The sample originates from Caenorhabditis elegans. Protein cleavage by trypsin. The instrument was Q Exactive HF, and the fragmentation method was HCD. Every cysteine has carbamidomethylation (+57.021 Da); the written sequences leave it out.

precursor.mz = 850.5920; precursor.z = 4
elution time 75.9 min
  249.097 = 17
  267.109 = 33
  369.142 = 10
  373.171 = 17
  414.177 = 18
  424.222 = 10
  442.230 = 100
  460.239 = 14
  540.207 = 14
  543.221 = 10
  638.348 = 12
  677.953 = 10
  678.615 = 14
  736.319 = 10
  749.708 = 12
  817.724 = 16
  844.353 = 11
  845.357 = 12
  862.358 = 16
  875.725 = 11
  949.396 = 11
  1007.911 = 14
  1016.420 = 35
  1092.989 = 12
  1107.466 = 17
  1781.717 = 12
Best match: EHFEPEDDHSHVVESQEYSASGS[Phospho]PVPS[Phospho]EK
Probability: 80%
Close rivals: EHFEPEDDHSHVVESQEYSAS[Phospho]GSPVPS[Phospho]EK, probability 5%
From protein: AO13 ankyrin (unc-44, Q17343) | Protein positions: 4972-5000 | Taxon: Caenorhabditis elegans
Assigned peaks (top candidate): b2-H2O 249.097, b2 267.109, b3 414.177, y4-H3PO4 442.230, y4 540.207, b4 543.221, y6-H3PO4 638.348, b17^3+ 677.953, b14^2+ 844.353, y9-H3PO4 949.396, b17-NH3^2+ 1007.911, b17^2+ 1016.420, y11-H3PO4 1107.466